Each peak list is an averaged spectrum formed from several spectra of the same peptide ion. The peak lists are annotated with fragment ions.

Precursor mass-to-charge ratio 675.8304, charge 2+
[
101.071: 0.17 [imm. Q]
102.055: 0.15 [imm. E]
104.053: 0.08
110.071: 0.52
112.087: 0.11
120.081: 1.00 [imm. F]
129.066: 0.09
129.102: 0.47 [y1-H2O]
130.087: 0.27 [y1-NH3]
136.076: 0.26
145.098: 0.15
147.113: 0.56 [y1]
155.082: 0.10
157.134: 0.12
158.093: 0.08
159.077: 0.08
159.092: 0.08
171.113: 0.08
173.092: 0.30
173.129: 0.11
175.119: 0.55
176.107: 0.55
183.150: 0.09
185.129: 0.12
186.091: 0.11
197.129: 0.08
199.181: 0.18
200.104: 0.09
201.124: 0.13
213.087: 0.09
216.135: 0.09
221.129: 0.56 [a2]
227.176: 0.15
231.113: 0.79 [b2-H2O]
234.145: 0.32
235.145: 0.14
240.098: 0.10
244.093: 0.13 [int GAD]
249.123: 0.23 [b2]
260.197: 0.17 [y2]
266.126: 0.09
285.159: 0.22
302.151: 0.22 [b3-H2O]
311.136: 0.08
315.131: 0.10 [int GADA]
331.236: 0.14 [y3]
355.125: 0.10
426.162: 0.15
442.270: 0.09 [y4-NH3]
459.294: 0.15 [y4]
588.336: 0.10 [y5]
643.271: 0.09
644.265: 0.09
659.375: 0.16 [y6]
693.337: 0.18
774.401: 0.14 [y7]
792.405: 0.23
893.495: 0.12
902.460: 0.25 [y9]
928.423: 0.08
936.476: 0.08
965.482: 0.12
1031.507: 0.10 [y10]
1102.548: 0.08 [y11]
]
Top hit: FTAQ(deam)GADAEQALK
Assignment confidence: secure, 99%
Modified residues: deamidation on Q4
Backbone bonds with an ion: 10 of 12
Taxon: Escherichia coli
Order not shown by the fragments: F1-T2, G5-A6

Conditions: organism=Escherichia coli. Fragmentation | HCD.